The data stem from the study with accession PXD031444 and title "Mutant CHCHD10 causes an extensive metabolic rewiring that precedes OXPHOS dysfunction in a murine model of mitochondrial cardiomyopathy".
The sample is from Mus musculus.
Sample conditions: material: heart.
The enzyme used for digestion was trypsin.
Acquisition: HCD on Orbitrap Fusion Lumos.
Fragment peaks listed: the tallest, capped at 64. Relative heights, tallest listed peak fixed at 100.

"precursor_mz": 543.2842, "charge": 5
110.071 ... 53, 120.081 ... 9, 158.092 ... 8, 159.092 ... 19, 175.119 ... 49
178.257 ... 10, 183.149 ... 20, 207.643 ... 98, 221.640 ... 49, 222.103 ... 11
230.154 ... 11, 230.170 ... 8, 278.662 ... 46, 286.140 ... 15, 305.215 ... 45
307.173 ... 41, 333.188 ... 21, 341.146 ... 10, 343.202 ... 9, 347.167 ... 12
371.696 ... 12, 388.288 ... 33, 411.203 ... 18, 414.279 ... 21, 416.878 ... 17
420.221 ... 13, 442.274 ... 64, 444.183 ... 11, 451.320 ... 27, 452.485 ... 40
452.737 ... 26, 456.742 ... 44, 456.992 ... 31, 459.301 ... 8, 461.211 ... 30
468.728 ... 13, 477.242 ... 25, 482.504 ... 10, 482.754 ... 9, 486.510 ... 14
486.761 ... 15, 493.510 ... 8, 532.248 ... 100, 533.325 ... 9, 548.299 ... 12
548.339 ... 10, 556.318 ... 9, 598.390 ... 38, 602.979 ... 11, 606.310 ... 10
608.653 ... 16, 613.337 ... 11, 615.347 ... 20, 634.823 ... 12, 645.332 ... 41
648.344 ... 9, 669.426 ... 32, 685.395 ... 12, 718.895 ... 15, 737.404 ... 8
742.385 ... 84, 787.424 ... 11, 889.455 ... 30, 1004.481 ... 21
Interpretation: [+304.2071]-HNGPENWHK[+304.2071]DFPIANGDR
Confidence in the match: secure
Mods: a TMTpro tag on the N-terminus and a TMTpro tag on K9
Formula: C108[13C]14H180N32[15N]4O34
Intensity explained: 58%
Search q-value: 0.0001
Measured neutral mass: 2711.385 Da
Order not shown by the fragments: P4-E5, G16-D17
What each peak is:
110.07  immonium H
120.08  immonium F
158.09  y1-NH3
159.09  immonium W
175.12  y1
221.64  b1^2
222.10  y4-H2O^2
278.66  b2^2
305.22  cleaved tag
307.17  b3^2
341.15  int. PEN
347.17  y3
371.70  y7^2
414.28  a1
420.22  b5^2
442.27  b1
444.18  y4-NH3
461.21  y4
468.73  b6-NH3^2
477.24  b6^2
532.25  y5
548.34  int. K[+304.2071]D
556.32  b2
608.65  b10^3
613.34  b3
645.33  y6
685.40  int. HK[+304.2071]D
718.90  y10^2
742.39  y7
787.42  y11^2
889.46  y8
1004.48  y9